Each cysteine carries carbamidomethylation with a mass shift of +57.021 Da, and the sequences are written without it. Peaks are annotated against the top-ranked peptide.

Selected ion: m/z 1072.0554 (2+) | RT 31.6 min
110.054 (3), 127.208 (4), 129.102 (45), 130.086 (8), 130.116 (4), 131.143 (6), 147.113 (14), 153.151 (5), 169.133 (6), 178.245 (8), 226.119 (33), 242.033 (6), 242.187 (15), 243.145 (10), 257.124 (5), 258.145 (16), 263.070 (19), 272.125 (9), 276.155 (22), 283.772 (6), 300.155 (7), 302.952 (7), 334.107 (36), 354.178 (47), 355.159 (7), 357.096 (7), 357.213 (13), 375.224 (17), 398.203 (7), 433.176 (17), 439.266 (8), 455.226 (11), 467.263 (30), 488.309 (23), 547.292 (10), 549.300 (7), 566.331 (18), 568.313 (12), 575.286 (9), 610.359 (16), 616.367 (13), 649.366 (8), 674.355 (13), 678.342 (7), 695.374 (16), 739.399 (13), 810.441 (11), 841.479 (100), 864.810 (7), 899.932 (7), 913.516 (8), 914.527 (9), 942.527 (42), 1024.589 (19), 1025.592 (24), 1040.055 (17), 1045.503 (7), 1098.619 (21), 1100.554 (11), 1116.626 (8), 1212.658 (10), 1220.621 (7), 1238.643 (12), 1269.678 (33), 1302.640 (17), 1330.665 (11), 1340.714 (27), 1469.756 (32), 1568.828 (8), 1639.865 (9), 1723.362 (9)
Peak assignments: 129.102 (y_1-H2O) | 130.086 (y_1-NH3) | 147.113 (y_1) | 226.119 (int. PQ) | 242.187 (b_2) | 257.124 (int. QQ) | 258.145 (y_2-H2O) | 263.070 (int. DM(ox)) | 276.155 (y_2) | 300.155 (int. AVE) | 334.107 (int. DM(ox)A) | 354.178 (int. PQQ) | 357.213 (b_3) | 375.224 (y_3) | 433.176 (int. DM(ox)AV) | 455.226 (int. TPQQ) | 467.263 (int. PQQL) | 488.309 (y_4) | 547.292 (a_5) | 566.331 (int. PQQLV) | 575.286 (b_5) | 610.359 (b_6-CH4SO) | 616.367 (y_5) | 674.355 (b_6) | 695.374 (int. PQQLVE) | 739.399 (b_7-CH4SO) | 810.441 (b_8-CH4SO) | 841.479 (y_7) | 942.527 (y_8) | 1040.055 (p-CH4SO++) | 1045.503 (b_10) | 1098.619 (y_10) | 1212.658 (y_11) | 1238.643 (b_13-CH4SO) | 1269.678 (y_12) | 1302.640 (b_13) | 1340.714 (y_13) | 1469.756 (y_14) | 1568.828 (y_15) | 1639.865 (y_16)
Interpretation: LKDM(ox)AVEAGNGVTPQQLVEK
Estimated probability: 99%
Modified residues: oxidation on M4
Formula: C91H155N25O32S
Calculated monoisotopic mass: 2142.0991 Da
Mass error: -1.3 ppm
Matched intensity: 77%
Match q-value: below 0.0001
Residues the ladder does not order: L1-K2, G11-V12, P14-Q15

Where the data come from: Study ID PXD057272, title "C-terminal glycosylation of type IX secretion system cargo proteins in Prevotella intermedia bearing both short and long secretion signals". The biological material was derived from Prevotella intermedia ATCC 25611 = DSM 20706. Recorded for this sample: strain: ATCC 25611; medium: brain-heart infusion and tryptic soy broth with hemin, vitamin K and cysteine; time: 24 h growth. Digest: trypsin. Which instrument? Orbitrap Fusion Lumos.